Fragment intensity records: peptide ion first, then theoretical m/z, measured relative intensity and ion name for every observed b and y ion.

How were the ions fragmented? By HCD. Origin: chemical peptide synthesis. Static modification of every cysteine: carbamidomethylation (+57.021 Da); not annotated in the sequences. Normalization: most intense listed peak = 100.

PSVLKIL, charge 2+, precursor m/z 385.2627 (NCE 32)
132.102 / 40 y1
185.092 / 51 b2
245.186 / 21 y2
284.160 / 100 b3
319.715 / 19 b6²⁺
373.281 / 39 y3
397.245 / 39 b4
486.365 / 15 y4
525.340 / 20 b5
585.433 / 5 y5
638.424 / 7 b6
672.465 / 17 y6

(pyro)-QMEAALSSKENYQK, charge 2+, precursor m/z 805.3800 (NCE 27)
147.113 / 17 y1
243.080 / 11 b2
275.171 / 9 y2
372.122 / 42 b3
438.235 / 7 y3
443.159 / 100 b4
492.243 / 5 y8²⁺
514.197 / 83 b5
548.785 / 15 y9²⁺
552.278 / 10 y4
584.304 / 19 y10²⁺
619.822 / 19 y11²⁺
627.281 / 15 b6
668.298 / 3 b12²⁺
681.320 / 11 y5
684.344 / 9 y12²⁺
714.313 / 7 b7
732.327 / 1 b13²⁺
809.415 / 12 y6
896.447 / 28 y7
983.479 / 83 y8
1058.482 / 6 b10
1096.563 / 38 y9
1167.600 / 16 y10
1172.525 / 10 b11
1238.638 / 5 y11
1335.589 / 5 b12
1463.647 / 4 b13

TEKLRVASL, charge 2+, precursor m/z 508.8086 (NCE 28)
132.102 / 16 y1
219.134 / 28 y2
231.098 / 34 b2
359.193 / 5 b3
364.227 / 7 b6²⁺
393.763 / 71 y7²⁺
399.745 / 27 b7²⁺
443.261 / 23 b8²⁺
458.285 / 14 y8²⁺
472.277 / 5 b4
545.341 / 24 y5
658.425 / 51 y6
727.446 / 7 b6
786.520 / 100 y7
798.483 / 23 b7
885.515 / 7 b8
915.562 / 7 y8

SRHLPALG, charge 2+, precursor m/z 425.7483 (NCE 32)
189.123 / 19 y2
244.140 / 9 b2
247.645 / 20 b4²⁺
260.160 / 1 y3
296.172 / 54 b5²⁺
331.690 / 56 b6²⁺
357.213 / 11 y4
381.199 / 27 b3
388.232 / 2 b7²⁺
494.283 / 100 b4
591.336 / 2 b5
662.373 / 88 b6

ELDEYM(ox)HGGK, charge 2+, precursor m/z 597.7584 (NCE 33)
147.113 / 31 y1
204.134 / 17 y2
243.134 / 32 b2
261.156 / 68 y3
354.660 / 9 y6²⁺
358.161 / 11 b3
398.215 / 65 y4
419.182 / 14 y7²⁺
476.695 / 51 y8²⁺
487.203 / 7 b4
533.237 / 31 y9²⁺
545.250 / 34 y5
708.313 / 67 y6
837.356 / 28 y7
952.383 / 100 y8
1065.467 / 7 y9